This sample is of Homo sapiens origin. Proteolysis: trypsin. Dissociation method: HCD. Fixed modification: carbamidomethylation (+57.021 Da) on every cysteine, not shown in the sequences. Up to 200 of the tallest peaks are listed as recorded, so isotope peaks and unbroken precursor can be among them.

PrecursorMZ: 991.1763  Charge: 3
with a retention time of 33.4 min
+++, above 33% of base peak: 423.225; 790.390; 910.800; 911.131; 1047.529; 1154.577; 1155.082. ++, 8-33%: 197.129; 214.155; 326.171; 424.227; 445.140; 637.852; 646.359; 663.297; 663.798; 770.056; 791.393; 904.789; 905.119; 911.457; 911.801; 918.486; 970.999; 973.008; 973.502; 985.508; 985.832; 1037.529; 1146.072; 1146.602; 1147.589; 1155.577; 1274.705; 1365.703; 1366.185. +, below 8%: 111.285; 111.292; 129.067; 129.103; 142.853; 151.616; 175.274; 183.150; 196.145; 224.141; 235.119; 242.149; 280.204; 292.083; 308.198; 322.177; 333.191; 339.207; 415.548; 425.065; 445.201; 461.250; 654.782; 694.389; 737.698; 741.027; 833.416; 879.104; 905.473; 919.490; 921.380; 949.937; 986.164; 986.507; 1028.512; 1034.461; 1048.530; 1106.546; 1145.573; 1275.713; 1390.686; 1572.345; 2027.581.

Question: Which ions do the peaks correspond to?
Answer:
214.16	a2
224.14	b2-H2O
235.12	internal-PH
242.15	b2
308.20	internal-IPP
322.18	b3-NH3
326.17	internal-PLD
333.19	y3
339.21	b3
423.23	internal-PPLD
424.23	internal-PPLD isotope
461.25	y4
637.85	y11++
646.36	b6-H2O
694.39	y12++
790.39	y7
791.39	y7 isotope
910.80	y25+++
911.13	y25+++ isotope
918.49	y8
919.49	y8 isotope
973.01	y18++
973.50	y18++ isotope
985.51	prec-NH3+++
1028.51	y19-H2O++
1037.53	y19++
1047.53	y9
1048.53	y9 isotope
1145.57	y21-H2O++
1146.07	y21-NH3++
1146.60	y10
1154.58	y21++
1155.08	y21++ isotope
1155.58	y21++ 2nd isotope
1274.71	y11
1275.71	y11 isotope
1365.70	y25++
1390.69	b26-NH3++

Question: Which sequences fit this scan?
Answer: QIPPLDPHENGNNGTIKVEKPTMQASR [firm, 99%]